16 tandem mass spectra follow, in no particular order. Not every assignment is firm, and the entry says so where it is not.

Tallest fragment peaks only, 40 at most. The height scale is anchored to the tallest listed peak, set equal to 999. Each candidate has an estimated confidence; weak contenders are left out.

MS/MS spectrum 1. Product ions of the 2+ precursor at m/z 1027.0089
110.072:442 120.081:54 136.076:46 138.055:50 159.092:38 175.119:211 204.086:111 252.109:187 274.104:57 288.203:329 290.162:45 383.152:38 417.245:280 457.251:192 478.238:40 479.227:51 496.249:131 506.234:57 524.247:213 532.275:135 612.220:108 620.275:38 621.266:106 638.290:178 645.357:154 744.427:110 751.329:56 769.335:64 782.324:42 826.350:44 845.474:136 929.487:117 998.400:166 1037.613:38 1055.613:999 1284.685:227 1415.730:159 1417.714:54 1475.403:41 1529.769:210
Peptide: TDGLHNMGGDPITVIDEIR [99%]
Formula: C86H141N25O31S
Stretches of unproven order: T1-G3, L4-H5, G9-D10, P11-I12
Assignments:
y1 +R	175.119
y2 +I	288.203
y3 +E	417.245
y4 +D	532.275
y5 +I	645.357
y6 +V	744.427
y7 +T	845.474
y9 +PI	1055.613
y12 +GGD	1284.685
y13 +M	1415.730
y14 +N	1529.769
b3 +TDG	274.104
b5 +LH	524.247
b6 +N	638.290
b7 +M	769.335
b8 +G	826.350
b10 +GD	998.400
y9-H2O	1037.613
b5-H2O	506.234
b6-H2O	620.275
b6-NH3	621.266
b7-H2O	751.329
a5	496.249
int. HN	252.109
int. HNM	383.152
imm. H	110.072

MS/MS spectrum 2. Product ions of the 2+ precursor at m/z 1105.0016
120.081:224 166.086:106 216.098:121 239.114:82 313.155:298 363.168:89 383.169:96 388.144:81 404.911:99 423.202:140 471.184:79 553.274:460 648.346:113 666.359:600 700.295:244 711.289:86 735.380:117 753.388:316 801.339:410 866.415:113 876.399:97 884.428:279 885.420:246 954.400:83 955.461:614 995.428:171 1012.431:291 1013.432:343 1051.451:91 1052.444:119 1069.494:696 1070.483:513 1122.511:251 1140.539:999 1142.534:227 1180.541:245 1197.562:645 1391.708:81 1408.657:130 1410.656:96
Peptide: HTGSGILSMANAGPNTN(+0.98)GSQFF [95%]
Formula: C94H141N27O33S
Stretches of unproven order: H1-T2, G3-S4, G5-I6, P14-N15, N17-Q20
Assignments:
y1 +F	166.086
y2 +F	313.155
y6	700.295
y7 +T	801.339
y9 +PN	1012.431
b2 +HT	239.114
b4 +GS	383.169
b6 +GI	553.274
b7 +L	666.359
b8 +S	753.388
b9 +M	884.428
b10 +A	955.461
b11 +N	1069.494
b12 +A	1140.539
b13 +G	1197.562
b15 +PN	1408.657
y3-H2O	423.202
y9-NH3	995.428
y10-H2O	1051.451
y10-NH3	1052.444
b7-H2O	648.346
b8-H2O	735.380
b9-H2O	866.415
b13-NH3	1180.541
b19-NH3²⁺	876.399
int. NT	216.098
int. SQF	363.168
int. NTN(+0.98)G	388.144
imm. F	120.081
y9+i	1013.432

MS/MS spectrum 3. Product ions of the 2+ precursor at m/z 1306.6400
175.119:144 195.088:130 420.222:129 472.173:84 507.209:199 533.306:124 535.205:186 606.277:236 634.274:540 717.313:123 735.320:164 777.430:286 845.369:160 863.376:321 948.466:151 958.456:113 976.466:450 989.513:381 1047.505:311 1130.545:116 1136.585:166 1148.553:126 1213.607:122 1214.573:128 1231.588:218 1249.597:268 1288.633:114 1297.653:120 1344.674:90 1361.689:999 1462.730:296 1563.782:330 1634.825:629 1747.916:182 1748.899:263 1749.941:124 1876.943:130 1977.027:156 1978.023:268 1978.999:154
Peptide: (+42.01)-HNGWVTQIATTPQFPDMILSASR [90%]
Formula: C116H178N32O35S
Stretches of unproven order: H1-V5, T6-Q7, P12-Q13, P15-D16, M17-I18, S20-S22
Assignments:
y1 +R	175.119
y4 +SAS	420.222
y5 +L	533.306
y7 +MI	777.430
y9 +PD	989.513
y10 +F	1136.585
y12 +PQ	1361.689
y13 +T	1462.730
y14 +T	1563.782
y15 +A	1634.825
y16 +I	1747.916
y18 +TQ	1977.027
y12-NH3	1344.674
parent-H2O²⁺	1297.653
y18+i	1978.023

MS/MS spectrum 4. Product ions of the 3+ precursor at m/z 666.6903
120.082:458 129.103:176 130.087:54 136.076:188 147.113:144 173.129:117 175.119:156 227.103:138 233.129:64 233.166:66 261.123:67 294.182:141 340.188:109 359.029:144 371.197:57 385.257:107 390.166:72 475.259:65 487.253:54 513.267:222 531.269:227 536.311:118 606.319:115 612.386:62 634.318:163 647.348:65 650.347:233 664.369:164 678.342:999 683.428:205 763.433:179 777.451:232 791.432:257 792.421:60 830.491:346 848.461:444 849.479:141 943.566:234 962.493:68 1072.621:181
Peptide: KMAVTFIGNSTAIQELFK [90%]
Formula: C91H148N22O26S
Stretches of unproven order: K1-A12, E15-L16
Assignments:
y1 +K	147.113
y2 +F	294.182
y4 +EL	536.311
y5 +Q	664.369
y6 +I	777.451
y1-H2O	129.103
y1-NH3	130.087
y5-NH3	647.348
int. IQE	371.197
imm. F	120.082

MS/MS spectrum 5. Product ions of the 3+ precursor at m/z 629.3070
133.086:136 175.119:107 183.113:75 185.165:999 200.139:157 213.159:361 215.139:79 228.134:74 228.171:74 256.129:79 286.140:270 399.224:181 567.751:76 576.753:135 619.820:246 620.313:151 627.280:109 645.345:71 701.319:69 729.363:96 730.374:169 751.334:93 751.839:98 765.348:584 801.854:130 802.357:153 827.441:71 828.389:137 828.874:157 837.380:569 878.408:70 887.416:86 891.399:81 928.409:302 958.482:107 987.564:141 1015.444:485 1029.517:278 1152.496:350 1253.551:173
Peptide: LVATTFTHSYPFC(+57.02)WR [99%]
Formula: C89H124N22O22S
Stretches of unproven order: L1-V2, T5-F6, P11-W14
Assignments:
y1 +R	175.119
y5	765.348
y6 +Y	928.409
y7 +S	1015.444
y8 +H	1152.496
y8²⁺	576.753
y9 +T	1253.551
y9²⁺	627.280
y11²⁺ +TF	751.334
y12²⁺ +T	801.854
y13²⁺ +A	837.380
b2 +LV	213.159
b9	958.482
y8-H2O²⁺	567.751
y13-NH3²⁺	828.874
y14-NH3²⁺	878.408
a2	185.165
y11²⁺+i	751.839
y12²⁺+i	802.357

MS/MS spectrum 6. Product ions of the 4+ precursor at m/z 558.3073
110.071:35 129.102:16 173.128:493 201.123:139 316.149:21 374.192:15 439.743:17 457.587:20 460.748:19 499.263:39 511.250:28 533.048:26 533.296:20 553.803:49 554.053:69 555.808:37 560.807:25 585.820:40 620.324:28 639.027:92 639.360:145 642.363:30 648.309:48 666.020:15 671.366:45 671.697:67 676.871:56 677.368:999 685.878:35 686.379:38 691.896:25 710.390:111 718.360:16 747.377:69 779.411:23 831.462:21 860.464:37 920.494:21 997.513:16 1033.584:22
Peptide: TVDGIRHVIEIHIVHYNSK [99%]
Formula: C100H160N30O28
Stretches of unproven order: G4-R6, Y16-K19
Assignments:
y4	511.250
y5 +H	648.309
y6 +V	747.377
y6²⁺	374.192
y7 +I	860.464
y8 +H	997.513
y8²⁺	499.263
y9²⁺ +I	555.808
y10²⁺ +E	620.324
y11²⁺ +I	676.871
y16³⁺	639.027
y17³⁺ +D	677.368
y18³⁺ +V	710.390
y18⁴⁺	533.048
b2 +TV	201.123
b3 +D	316.149
b6 +GIR	642.363
b7 +H	779.411
b8²⁺ +V	439.743
b10²⁺ +IE	560.807
b12²⁺ +IH	685.878
b12³⁺	457.587
y1-H2O	129.102
a2	173.128
parent-H2O⁴⁺	553.803
parent-NH3⁴⁺	554.053
imm. H	110.071
y18⁴⁺+i	533.296
y16³⁺+i	639.360
b12²⁺+i	686.379

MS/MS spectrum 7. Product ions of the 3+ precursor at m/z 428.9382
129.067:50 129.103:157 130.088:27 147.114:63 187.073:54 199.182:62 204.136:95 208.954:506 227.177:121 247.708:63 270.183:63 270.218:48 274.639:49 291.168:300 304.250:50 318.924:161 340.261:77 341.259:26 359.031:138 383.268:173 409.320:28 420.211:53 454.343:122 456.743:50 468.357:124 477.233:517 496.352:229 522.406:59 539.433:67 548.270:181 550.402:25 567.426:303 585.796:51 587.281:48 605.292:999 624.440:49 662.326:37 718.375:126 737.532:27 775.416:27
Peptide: VKILLLGAGESGK [50%]; alternatively VKLLLLGAGESGK [50%]
The sequence fits with Ile and with Leu.
Assignments (top candidate):
y1 +K	147.114
y2 +G	204.136
y3 +S	291.168
y4 +E	420.211
y5 +G	477.233
y6 +A	548.270
y6²⁺	274.639
y7 +G	605.292
y8 +L	718.375
b3 +VKI	341.259
b4 +L	454.343
b5 +L	567.426
b7 +LG	737.532
y1-H2O	129.103
y1-NH3	130.088
y7-H2O	587.281
b5-NH3	550.402
a5	539.433
int. GA	129.067
int. GE	187.073
int. IL-CO	199.182
int. IL	227.177
int. ILL	340.261
int. KILL	468.357

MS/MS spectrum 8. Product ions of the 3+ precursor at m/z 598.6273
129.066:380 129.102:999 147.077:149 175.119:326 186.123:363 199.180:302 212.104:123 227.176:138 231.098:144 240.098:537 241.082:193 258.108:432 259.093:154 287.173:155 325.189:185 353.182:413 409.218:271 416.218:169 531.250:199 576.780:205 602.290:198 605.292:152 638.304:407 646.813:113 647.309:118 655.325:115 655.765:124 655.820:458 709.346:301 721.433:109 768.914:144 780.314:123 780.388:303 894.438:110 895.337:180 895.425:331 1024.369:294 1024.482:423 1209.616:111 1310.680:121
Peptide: EQLITGKEDAANN(+0.98)YAR [45%]; alternatively EQLITGKEDAAN(+0.98)NYAR [15%]
Same sequence; the site is what is uncertain.
Assignments (top candidate):
y1 +R	175.119
y3 +YA	409.218
b2 +EQ	258.108
b2-H2O	240.098
b2-NH3	241.082
b3-H2O	353.182
int. TGK	287.173

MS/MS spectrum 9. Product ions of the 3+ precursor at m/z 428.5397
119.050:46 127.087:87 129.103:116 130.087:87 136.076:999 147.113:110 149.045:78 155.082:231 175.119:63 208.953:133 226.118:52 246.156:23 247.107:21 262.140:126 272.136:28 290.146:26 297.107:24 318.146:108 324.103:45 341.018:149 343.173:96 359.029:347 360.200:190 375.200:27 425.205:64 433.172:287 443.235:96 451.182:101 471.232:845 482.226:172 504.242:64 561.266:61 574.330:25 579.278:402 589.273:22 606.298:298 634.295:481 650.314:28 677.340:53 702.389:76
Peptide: RDAQYAPGYDK [99%]
Formula: C56H82N16O19
Stretches of unproven order: R1-D2
Assignments:
y1 +K	147.113
y2 +D	262.140
y3 +Y	425.205
y4 +G	482.226
y5 +P	579.278
y5²⁺	290.146
y6 +A	650.314
b2 +RD	272.136
b3 +A	343.173
b4 +Q	471.232
b5 +Y	634.295
y1-H2O	129.103
y1-NH3	130.087
y5-H2O	561.266
a4	443.235
a5	606.298
int. PG-CO	127.087
int. PG	155.082
int. APG	226.118
int. PGY	318.146
int. PGYD	433.172
imm. Y	136.076

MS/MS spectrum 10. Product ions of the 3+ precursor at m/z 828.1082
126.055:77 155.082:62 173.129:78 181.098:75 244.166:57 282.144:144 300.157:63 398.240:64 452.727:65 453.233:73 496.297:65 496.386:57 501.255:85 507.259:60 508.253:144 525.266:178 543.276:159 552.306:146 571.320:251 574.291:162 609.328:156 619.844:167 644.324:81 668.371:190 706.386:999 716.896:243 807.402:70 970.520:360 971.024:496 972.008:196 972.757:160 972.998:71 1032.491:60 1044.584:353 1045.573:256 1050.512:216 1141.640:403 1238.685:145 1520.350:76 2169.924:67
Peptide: SGVPTTPPQAGGPPPPPAAVPGPGPGPK [90%]
Formula: C113H176N30O33
Stretches of unproven order: S1-T6, P7-G12, P17-V20, P23-G24, P25-G26, P27-K28
Assignments:
y2 +PK	244.166
y4 +PG	398.240
y6 +PG	552.306
y7 +G	609.328
y8 +P	706.386
y12	1044.584
y13 +P	1141.640
y13²⁺	571.320
y14 +P	1238.685
y14²⁺	619.844
y15²⁺ +P	668.371
y16²⁺ +P	716.896
y22²⁺	970.520
b6	543.276
b12	1050.512
b6-H2O	525.266
b12-H2O	1032.491
int. GP	155.082
int. PTT-H2O	282.144
int. PTT	300.157
int. PPQAGG	508.253
y22²⁺+i	971.024

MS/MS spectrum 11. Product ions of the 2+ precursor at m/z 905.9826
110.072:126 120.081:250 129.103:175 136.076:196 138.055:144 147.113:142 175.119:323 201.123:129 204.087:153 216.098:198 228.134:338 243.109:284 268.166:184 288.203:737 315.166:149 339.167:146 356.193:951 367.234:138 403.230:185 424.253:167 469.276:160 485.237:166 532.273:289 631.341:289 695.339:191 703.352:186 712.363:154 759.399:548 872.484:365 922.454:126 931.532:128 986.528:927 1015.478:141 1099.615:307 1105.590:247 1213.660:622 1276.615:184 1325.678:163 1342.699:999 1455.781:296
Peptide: INQIENLNIQVEDIR [99%]
Formula: C77H131N23O27
Stretches of unproven order: I1-N2
Assignments:
y1 +R	175.119
y2 +I	288.203
y3 +D	403.230
y4 +E	532.273
y5 +V	631.341
y6 +Q	759.399
y7 +I	872.484
y8 +N	986.528
y9 +L	1099.615
y10 +N	1213.660
y11 +E	1342.699
y12 +I	1455.781
b2 +IN	228.134
b3 +Q	356.193
b4 +I	469.276
b6 +EN	712.363
y11-NH3	1325.678
b3-NH3	339.167
b6-NH3	695.339
int. NQ	243.109
int. NQIE	485.237

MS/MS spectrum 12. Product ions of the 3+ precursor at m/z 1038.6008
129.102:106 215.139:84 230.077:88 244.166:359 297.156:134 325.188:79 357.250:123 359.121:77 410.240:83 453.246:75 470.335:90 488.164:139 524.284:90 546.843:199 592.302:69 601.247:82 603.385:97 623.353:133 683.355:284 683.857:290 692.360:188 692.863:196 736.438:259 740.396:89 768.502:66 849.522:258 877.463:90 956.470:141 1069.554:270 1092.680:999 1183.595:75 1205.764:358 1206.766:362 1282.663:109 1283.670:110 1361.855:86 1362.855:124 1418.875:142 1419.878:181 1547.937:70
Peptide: NDEELNKLLGGVTIAQGGVLPNIQAVLLPK [90%]
Formula: C139H237N37O43
Stretches of unproven order: N1-D2, N6-L8, I14-Q16, G18-V19, P21-I23, Q24-V26, P29-K30
Assignments:
y2 +PK	244.166
y3 +L	357.250
y4 +L	470.335
y7 +QAV	768.502
y10 +PNI	1092.680
y10²⁺	546.843
y11 +L	1205.764
y11²⁺	603.385
y13 +GV	1361.855
y14 +G	1418.875
b2 +ND	230.077
b3 +E	359.121
b4 +E	488.164
b5 +L	601.247
b8 +NKL	956.470
b9 +L	1069.554
b11 +GG	1183.595
b11²⁺	592.302
b12 +V	1282.663
b13²⁺ +T	692.360
y1-H2O	129.102
b13-H2O²⁺	683.355
b14-NH3²⁺	740.396
int. TI	215.139
int. LPN	325.188
int. PNIQ	453.246
int. PNIQA	524.284
int. PNIQAV	623.353
b13-H2O²⁺+i	683.857
b13²⁺+i	692.863
y11+i	1206.766
b12+i	1283.670
y13+i	1362.855
y14+i	1419.878

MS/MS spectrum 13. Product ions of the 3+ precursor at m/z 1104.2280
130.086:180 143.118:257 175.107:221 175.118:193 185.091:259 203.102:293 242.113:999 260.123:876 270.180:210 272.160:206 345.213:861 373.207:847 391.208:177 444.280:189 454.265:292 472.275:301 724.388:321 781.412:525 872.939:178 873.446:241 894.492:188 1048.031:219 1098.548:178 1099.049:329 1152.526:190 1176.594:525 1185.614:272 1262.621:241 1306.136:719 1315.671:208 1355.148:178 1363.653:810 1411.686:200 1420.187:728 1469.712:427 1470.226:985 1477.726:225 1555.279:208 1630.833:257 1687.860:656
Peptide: TTGIVLDSGDGVTHN(+0.98)VPIYEGYALPHAIMRL [90%]
Formula: C148H232N38O46S
Stretches of unproven order: G9-D10, G11-V12, H14-L31
Assignments:
y18²⁺	1048.031
y19²⁺ +T	1098.548
y21²⁺ +GV	1176.594
y23²⁺ +GD	1262.621
y24²⁺ +S	1306.136
y25²⁺ +D	1363.653
y26²⁺ +L	1420.187
y27²⁺ +V	1469.712
b2 +TT	203.102
b3 +G	260.123
b4 +I	373.207
b5 +V	472.275
y25-NH3²⁺	1355.148
y26-NH3²⁺	1411.686
b2-H2O	185.091
b3-H2O	242.113
b5-H2O	454.265
a2	175.107
a5	444.280
int. GIV	270.180
y19²⁺+i	1099.049

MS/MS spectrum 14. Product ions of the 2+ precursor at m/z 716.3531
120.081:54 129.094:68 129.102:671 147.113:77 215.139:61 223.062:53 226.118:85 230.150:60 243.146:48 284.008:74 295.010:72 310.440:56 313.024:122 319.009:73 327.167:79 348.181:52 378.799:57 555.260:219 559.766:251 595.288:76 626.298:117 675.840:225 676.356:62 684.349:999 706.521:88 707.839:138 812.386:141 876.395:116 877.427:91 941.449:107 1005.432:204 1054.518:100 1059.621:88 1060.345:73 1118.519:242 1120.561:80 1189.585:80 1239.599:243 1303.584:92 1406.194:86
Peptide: KNALESYAFNM(+15.99)K [99%]
Formula: C63H98N16O20S
Stretches of unproven order: S6-Y7, F9-M11
Assignments:
y1 +K	147.113
y4 +FNM(+15.99)	555.260
y5 +A	626.298
y7 +SY	876.395
y8 +E	1005.432
y9 +L	1118.519
y9²⁺	559.766
y10²⁺ +A	595.288
y11 +N	1303.584
b2 +KN	243.146
y1-H2O	129.102
y2-CH4SO	230.150
y9-CH4SO	1054.518
y11-CH4SO	1239.599
b2-NH3	226.118
parent-CH4SO²⁺	684.349
parent-NH3²⁺	707.839
imm. F	120.081

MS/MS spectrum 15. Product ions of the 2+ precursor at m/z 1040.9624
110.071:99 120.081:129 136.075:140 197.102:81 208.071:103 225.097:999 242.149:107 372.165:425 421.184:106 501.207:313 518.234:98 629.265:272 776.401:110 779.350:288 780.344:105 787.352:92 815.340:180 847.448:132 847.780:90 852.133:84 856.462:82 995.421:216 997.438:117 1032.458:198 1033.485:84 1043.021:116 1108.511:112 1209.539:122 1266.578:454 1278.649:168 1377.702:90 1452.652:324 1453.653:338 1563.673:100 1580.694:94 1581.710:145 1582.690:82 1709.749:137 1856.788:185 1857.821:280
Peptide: SHFEQWGTLTDC(+57.02)VVMRD [99%]
Formula: C89H133N25O29S2
Stretches of unproven order: T10-D11, C12-V14, M15-D17
Assignments:
y3 +MRD	421.184
y6 +C(+57.02)VV	779.350
y8 +TD	995.421
y9 +L	1108.511
y10 +T	1209.539
y11 +G	1266.578
y12 +W	1452.652
y13 +Q	1580.694
y14 +E	1709.749
y16²⁺ +HF	997.438
b2 +SH	225.097
b3 +F	372.165
b4 +E	501.207
b5 +Q	629.265
b6 +W	815.340
y13-NH3	1563.673
a2	197.102
a6	787.352
parent-NH3²⁺	1032.458
imm. H	110.071
imm. F	120.081
y12+i	1453.653
y13+i	1581.710

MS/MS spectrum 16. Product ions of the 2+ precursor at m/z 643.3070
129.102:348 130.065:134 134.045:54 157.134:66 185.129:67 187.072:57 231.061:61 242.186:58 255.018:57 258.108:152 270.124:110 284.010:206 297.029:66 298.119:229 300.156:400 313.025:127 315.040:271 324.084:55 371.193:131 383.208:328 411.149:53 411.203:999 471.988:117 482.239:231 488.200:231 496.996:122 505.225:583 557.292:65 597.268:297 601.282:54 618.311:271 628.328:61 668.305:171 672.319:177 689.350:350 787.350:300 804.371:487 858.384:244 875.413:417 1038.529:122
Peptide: (-17.03)-QWLADALKEND [99%]
Formula: C57H84N14O20
Stretches of unproven order: Q1-W2, K8-E9
Assignments:
y1 +D	134.045
y4 +KEN	505.225
y5 +L	618.311
y6 +A	689.350
y7 +D	804.371
y8 +A	875.413
b2 +(-17.03)-QW	298.119
b3 +L	411.203
b4 +A	482.239
b5 +D	597.268
b6 +A	668.305
b9 +LKE	1038.529
y2-NH3	231.061
y4-NH3	488.200
y5-NH3	601.282
y6-NH3	672.319
y7-NH3	787.350
y8-NH3	858.384
a2	270.124
a3	383.208
int. LA-CO	157.134
int. LA	185.129
int. AD	187.072
int. LK	242.186
int. ADA	258.108
int. LAD	300.156
int. LADA	371.193

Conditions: The sample comes from Homo sapiens. Fragmentation was carried out by HCD.